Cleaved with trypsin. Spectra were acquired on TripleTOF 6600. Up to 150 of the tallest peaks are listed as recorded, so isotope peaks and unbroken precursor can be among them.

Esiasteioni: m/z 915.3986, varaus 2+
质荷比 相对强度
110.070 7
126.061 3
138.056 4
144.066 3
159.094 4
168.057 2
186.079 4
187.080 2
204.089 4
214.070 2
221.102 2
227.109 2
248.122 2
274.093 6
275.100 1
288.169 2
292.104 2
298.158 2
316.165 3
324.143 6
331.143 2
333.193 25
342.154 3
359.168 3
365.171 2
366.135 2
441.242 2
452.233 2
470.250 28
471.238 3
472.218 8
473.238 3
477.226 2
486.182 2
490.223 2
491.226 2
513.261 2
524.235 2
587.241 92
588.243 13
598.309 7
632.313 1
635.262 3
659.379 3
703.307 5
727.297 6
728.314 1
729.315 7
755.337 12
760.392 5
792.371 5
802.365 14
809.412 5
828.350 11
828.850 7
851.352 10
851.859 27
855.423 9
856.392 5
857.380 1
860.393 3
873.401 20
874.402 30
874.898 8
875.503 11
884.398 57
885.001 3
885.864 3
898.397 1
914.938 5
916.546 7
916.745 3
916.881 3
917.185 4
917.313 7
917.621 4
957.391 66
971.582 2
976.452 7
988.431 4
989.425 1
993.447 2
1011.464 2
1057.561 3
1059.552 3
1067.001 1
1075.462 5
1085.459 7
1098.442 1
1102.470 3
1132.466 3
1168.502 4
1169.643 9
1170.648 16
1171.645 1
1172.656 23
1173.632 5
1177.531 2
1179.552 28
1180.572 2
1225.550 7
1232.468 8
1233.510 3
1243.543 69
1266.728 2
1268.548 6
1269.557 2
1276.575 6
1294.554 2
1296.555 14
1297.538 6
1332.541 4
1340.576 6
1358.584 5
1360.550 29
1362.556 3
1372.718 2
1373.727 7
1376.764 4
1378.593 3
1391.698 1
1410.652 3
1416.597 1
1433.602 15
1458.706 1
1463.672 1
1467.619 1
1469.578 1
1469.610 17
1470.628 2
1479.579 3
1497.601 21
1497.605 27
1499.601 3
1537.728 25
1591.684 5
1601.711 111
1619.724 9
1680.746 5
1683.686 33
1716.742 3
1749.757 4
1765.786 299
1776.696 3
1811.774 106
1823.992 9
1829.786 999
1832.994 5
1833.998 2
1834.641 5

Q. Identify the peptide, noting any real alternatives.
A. {"[Acetyl]-ADSRDPASDQM[Oxidation]QHWK": "almost certain"}

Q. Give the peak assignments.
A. 110.070 is immonium H, 159.094 is immonium W, 316.165 is y2-17, 333.193 is y2, 359.168 is internal DSR, 470.250 is y3, 472.218 is b4, 587.241 is b5, 588.243 is b5 isotope, 598.309 is y4, 728.314 is y5-17, 755.337 is b7, 873.401 is y6, 957.391 is b9, 988.431 is y7, 989.425 is y7 isotope, 1011.464 is y8-64, 1075.462 is y8, 1085.459 is b10, 1179.552 is y10-64, 1225.550 is y10-18, 1243.543 is y10, 1332.541 is a12, 1340.576 is y11-18, 1358.584 is y11, 1360.550 is b12, 1433.602 is b13-64, 1469.610 is a13, 1479.579 is b13-18, 1497.601 is b13, 1601.711 is y13, 1683.686 is b14, 1716.742 is y14, 1829.786 is precursor

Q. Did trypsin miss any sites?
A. 1, after R4.

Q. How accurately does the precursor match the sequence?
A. The error is +1.5 ppm relative to the theoretical m/z of 915.3972.